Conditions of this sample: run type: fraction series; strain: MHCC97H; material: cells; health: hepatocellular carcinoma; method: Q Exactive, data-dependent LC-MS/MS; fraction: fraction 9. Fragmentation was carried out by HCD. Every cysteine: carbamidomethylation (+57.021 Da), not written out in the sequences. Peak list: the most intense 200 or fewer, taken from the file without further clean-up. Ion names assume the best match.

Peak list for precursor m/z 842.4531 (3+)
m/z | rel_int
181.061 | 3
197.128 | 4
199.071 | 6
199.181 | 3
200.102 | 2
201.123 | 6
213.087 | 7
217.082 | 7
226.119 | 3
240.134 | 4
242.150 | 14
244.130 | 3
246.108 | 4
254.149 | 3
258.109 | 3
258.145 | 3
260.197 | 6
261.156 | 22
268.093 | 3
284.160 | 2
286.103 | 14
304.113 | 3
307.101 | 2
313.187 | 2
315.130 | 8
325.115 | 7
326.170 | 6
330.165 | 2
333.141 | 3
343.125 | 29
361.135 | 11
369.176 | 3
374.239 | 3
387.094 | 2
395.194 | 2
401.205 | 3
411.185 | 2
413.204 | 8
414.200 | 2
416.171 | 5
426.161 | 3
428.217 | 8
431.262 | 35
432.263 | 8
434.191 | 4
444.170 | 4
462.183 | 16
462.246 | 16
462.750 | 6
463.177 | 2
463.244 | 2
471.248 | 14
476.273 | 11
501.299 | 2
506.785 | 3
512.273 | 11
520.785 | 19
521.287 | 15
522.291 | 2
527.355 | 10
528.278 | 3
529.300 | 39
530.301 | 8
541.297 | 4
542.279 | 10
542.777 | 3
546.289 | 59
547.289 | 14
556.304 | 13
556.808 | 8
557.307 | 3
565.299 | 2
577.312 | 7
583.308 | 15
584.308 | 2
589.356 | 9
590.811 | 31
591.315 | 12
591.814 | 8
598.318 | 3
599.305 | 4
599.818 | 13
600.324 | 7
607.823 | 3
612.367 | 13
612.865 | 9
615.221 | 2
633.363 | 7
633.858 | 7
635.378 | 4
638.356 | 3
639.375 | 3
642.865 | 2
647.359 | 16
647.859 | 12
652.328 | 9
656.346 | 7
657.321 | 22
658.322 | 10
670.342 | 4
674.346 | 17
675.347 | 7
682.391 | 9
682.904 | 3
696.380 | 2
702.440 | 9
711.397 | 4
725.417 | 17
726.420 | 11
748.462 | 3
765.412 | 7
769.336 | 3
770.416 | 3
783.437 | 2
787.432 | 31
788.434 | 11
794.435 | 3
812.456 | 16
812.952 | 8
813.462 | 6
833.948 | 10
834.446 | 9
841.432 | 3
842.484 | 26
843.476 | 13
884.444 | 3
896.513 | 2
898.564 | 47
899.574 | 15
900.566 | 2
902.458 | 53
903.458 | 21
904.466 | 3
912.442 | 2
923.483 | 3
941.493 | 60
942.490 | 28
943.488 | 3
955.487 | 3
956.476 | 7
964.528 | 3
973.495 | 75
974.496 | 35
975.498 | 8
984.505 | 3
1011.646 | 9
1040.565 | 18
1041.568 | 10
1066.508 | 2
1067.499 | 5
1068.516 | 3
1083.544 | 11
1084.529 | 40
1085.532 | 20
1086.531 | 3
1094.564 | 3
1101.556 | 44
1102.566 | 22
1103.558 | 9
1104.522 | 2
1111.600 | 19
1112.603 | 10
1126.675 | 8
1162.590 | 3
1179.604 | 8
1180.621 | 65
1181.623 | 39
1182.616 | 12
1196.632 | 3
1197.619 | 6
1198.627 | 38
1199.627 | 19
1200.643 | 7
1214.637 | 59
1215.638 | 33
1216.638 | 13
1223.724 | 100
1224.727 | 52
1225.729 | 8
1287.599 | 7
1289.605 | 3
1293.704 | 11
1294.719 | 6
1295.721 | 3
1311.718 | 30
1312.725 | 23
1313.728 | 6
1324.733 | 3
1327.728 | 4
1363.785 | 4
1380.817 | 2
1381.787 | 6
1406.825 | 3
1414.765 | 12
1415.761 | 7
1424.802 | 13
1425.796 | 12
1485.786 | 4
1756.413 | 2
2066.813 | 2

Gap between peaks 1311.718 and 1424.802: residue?
Gap: 113.084 | Match: leucine or isoleucine (L/I) | Residue mass: 113.084

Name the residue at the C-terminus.
Lysine, K.

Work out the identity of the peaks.
973.495 = y9+, 1180.621 = b12-H2O+, 941.493 = b9+, 1214.637 = y11+, 546.289 = y5+, 902.458 = y8+, 1101.556 = y10+, 1084.529 = y10-NH3+, 529.300 = b5+, 1181.623 = b12-H2O+ 13C, 1198.627 = b12+, 974.496 = y9+ 13C, 431.262 = y4+, 1215.638 = y11+ 13C, 787.432 = y7+, 590.811 = b12-H2O++, 1311.718 = b13+, 942.490 = b9+ 13C, 1312.725 = b13+ 13C, 657.321 = y6-NH3+, 261.156 = y2+, 1102.566 = y10+ 13C, 903.458 = y8+ 13C, 1085.532 = y10-NH3+ 13C, 1111.600 = b11+, 520.785 = b10++, 1199.627 = b12+ 13C, 1040.565 = b10+, 725.417 = b7+, 674.346 = y6+, 812.456 = b8+, 647.359 = b13-H2O++, 462.246 = b9-H2O++, 521.287 = b10++ 13C, 583.308 = int. PVSEVA, 547.289 = y5+ 13C, 471.248 = b9++, 242.150 = int. LQ, 1216.638 = y11+ 13C2, 556.304 = b11++, 599.818 = b12++, 1424.802 = b14+, 591.315 = b12-H2O++ 13C, 1414.765 = y13+, 647.859 = b13-H2O++ 13C, 1425.796 = b14+ 13C, 1182.616 = b12-H2O+ 13C2, 726.420 = b7+ 13C, 1083.544 = y10-H2O+, 512.273 = b5-NH3+, 788.434 = y7+ 13C, 1293.704 = b13-H2O+, 1112.603 = b11+ 13C, 1041.568 = b10+ 13C, 658.322 = y6-NH3+ 13C, 542.279 = y10-H2O++, 432.263 = y4+ 13C, 315.130 = int. QAD, 591.814 = b12-H2O++ 13C2, 975.498 = y9+ 13C2, 556.808 = b11++ 13C, 530.301 = b5+ 13C, 413.204 = int. PVSE, 428.217 = int. LQAD, 600.324 = b12++ 13C, 217.082 = int. SE, 675.347 = y6+ 13C, 1415.761 = y13+ 13C, 956.476 = y9-NH3+, 201.123 = int. SI, 1313.728 = b13+ 13C2, 1294.719 = b13-H2O+ 13C, 462.750 = b9-H2O++ 13C, 1197.619 = y11-NH3+, 199.071 = int. SE-H2O, 813.462 = b8+ 13C, 197.128 = int. PV, 240.134 = int. VAS-H2O, 1485.786 = y14+, 599.305 = y11-NH3++, 1327.728 = y12+, 1086.531 = y10-NH3+ 13C2, 904.466 = y8+ 13C2, 542.777 = y10-H2O++ 13C, 374.239 = y3+, 955.487 = y9-H2O+, 943.488 = b9+ 13C2, 1196.632 = y11-H2O+, 244.130 = y2-NH3+, 258.145 = int. VAS, 401.205 = int. ASEL, 557.307 = b11++ 13C2, 1094.564 = b11-NH3+, 923.483 = b9-H2O+, 1295.721 = b13-H2O+ 13C2, 884.444 = y8-H2O+, 607.823 = y11++, 794.435 = b8-H2O+, 284.160 = int. PVS, 584.308 = int. PVSEVA 13C, 414.200 = int. LQN(deam)G, 501.299 = a5+, 313.187 = int. LQA, 200.102 = int. QA, 330.165 = int. SEL

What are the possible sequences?
KASELPVSEVASILQADLQN(deam)GLNK (99%)